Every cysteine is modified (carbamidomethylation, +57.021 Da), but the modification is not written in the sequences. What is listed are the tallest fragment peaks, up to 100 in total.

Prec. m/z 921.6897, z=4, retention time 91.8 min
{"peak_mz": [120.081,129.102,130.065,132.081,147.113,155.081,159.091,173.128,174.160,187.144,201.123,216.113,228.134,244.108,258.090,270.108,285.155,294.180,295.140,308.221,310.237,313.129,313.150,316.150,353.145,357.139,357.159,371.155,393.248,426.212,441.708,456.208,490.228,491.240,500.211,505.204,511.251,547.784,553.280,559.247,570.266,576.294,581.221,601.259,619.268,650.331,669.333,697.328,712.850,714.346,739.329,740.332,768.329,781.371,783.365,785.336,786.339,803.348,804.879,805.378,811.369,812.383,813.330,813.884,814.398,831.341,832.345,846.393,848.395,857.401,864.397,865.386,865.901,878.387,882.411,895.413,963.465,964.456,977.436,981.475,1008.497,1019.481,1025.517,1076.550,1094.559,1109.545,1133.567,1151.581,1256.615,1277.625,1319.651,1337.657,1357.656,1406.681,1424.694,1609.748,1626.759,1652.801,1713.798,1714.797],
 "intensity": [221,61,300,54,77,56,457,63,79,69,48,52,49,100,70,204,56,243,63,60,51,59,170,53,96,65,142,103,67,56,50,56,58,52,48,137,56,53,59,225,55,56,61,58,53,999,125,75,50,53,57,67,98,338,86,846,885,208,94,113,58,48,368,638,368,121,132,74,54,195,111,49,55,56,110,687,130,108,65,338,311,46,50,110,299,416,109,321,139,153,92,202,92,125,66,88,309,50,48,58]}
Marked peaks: y1 = 147.11, y2 = 294.18, y3 = 393.25, y4 = 553.28, y5 = 650.33, y6 = 781.37, y7 = 895.41, y8 = 1008.50, y9 = 1109.55, y10 = 1256.62, y11 = 1357.66, y14 = 1626.76, y14++ = 813.88, y15 = 1713.80, y15++ = 857.40, b2 = 155.08, b4 = 313.15, b6 = 511.25, b7 = 697.33, b8 = 811.37, b9 = 882.41, b10 = 981.48, b11 = 1094.56, b12 = 1151.58, b13 = 1337.66, b14 = 1424.69, b16 = 1652.80, y1-H2O = 129.10, y7-NH3 = 878.39, y14-NH3 = 1609.75, y14-H2O++ = 804.88, y14-NH3++ = 805.38, y15-H2O++ = 848.40, b4-H2O = 295.14, b9-H2O = 864.40, b9-NH3 = 865.39, b10-H2O = 963.47, b10-NH3 = 964.46, b11-H2O = 1076.55, b12-H2O = 1133.57, b13-H2O = 1319.65, b14-H2O = 1406.68, a4 = 285.16, a7 = 669.33, int SL-CO = 173.13, int SL = 201.12, int GW-CO = 216.11, int LN = 228.13, int GW = 244.11, int PC = 258.09, int PGD = 270.11, int SLD = 316.15, int SPGD = 357.14, int PCV = 357.16, int PGDT = 371.16, int PTWNA = 570.27, int PGDTFT = 619.27, imm(F) = 120.08, imm(W) = 159.09, y15 iso1 = 1714.80
Assignment: GPGTPTWNAVLGWSLDGTSASPGDTFTLNMPCVFK isolated at M+2 (99%)
Modified residues: only the fixed ones
Elemental formula: C165H245N41O51S2
Intensity explained: 64%
Backbone bonds with an ion: 25 of 34
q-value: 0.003
From protein: Agglutinin-like protein 3 (ALS3, Q59L12)
Organism: Candida albicans

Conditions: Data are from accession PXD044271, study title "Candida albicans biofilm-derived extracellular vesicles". The sample was sourced from Candida albicans. Experimental condition: strain: SC5314; material: biofilm-derived extracellular vesicles; medium: RPMI 1640 with HEPES; time: 48 h biofilm growth. The digesting enzyme was trypsin. The peptides were measured on Q Exactive HF.